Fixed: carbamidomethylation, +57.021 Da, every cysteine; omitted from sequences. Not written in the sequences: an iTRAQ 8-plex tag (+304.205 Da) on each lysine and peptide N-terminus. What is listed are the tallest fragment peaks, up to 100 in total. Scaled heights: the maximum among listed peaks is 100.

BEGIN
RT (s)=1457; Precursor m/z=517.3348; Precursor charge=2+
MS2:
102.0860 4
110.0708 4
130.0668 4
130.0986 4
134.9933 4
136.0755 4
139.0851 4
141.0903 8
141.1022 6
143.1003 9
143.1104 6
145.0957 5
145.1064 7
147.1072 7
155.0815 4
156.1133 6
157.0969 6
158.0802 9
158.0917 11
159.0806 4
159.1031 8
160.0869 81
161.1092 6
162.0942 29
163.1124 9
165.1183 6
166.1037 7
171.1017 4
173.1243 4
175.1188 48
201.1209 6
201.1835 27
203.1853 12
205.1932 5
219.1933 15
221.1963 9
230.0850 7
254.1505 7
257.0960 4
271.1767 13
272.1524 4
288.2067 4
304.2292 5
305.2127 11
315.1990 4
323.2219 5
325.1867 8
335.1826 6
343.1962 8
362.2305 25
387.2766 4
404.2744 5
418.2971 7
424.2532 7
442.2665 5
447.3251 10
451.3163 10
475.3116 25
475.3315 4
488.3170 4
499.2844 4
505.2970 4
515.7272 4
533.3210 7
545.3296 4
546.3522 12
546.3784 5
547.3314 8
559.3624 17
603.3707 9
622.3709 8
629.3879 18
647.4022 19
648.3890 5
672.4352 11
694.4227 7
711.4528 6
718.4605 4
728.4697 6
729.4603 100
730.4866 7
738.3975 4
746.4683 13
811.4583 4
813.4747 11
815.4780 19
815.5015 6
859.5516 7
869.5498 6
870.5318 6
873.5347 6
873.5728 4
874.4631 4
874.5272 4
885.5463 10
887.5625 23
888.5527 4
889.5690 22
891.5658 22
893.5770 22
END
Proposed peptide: GLATVIR
Confidence: 0.99
Mods: only the fixed ones
Monoisotopic mass: 1032.6598 Da
Precursor mass error: -4.6 ppm
Share of listed intensity explained: 25%
Bond coverage: 6 of 6
Measured neutral mass: 1032.655 Da
Order not shown by the fragments: none
Peak labels:
mz,ion
158.0917,y1-NH3
175.1188,y1
271.1767,y2-NH3
288.2067,y2
305.2127,cleaved tag
362.2305,b1
387.2766,y3
447.3251,a2
475.3116,b2
488.3170,y4
546.3522,b3
559.3624,y5
629.3879,b4-H2O
647.4022,b4
672.4352,y6
728.4697,b5-H2O
746.4683,b5
859.5516,b6

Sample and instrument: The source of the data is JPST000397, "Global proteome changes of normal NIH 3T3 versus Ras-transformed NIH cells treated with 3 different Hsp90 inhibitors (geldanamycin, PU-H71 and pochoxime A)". Sample origin: Mus musculus. Experimental condition: material: cultured fibroblast cells; time: 24 h treatment; medium: DMEM with 10% fetal bovine serum; mixed in run: normal NIH-3T3 and Ras-transformed NIH-3T3 cells treated with vehicle (DMSO), geldanamycin, PU-H71 or pochoxime A. The proteins were cleaved with trypsin. Recorded on TripleTOF 5600.